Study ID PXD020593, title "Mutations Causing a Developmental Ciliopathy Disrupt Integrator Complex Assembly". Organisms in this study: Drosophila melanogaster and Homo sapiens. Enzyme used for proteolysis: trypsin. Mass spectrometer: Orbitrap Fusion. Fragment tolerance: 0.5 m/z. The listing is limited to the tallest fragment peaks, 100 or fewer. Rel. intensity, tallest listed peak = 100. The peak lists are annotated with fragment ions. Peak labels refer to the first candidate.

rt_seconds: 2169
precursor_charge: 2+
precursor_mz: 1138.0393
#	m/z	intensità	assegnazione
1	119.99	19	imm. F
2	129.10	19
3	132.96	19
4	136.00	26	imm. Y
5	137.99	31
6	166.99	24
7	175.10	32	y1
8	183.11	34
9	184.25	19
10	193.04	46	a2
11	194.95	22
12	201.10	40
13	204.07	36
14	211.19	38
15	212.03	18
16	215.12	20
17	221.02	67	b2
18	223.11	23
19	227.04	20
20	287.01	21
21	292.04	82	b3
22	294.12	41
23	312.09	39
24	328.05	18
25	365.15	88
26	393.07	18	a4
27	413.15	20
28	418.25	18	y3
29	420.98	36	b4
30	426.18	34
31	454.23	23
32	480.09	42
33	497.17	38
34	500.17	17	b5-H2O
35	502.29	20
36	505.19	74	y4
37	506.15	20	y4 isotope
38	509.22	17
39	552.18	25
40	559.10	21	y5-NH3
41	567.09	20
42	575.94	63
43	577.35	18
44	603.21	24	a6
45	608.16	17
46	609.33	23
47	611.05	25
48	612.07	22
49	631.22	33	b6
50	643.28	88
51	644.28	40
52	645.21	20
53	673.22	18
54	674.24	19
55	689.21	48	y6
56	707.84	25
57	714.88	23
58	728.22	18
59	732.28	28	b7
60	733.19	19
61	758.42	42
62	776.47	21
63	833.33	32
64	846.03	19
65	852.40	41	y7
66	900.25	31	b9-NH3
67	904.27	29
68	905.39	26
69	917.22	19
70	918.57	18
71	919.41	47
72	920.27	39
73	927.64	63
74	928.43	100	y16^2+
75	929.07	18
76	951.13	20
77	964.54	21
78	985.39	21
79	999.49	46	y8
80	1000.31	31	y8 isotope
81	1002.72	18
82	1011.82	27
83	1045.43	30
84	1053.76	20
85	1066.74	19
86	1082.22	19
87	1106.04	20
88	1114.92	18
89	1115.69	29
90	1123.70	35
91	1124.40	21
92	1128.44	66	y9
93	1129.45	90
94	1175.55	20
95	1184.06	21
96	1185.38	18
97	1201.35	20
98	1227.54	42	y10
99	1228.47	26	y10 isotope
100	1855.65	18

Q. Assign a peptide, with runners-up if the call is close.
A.
1) GYAEPLTNAMVEFYLASQDR: 99%

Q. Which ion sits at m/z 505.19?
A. m/z 505.19 is due to y4, that is, the last 4 residues (SQDR), charge 1+.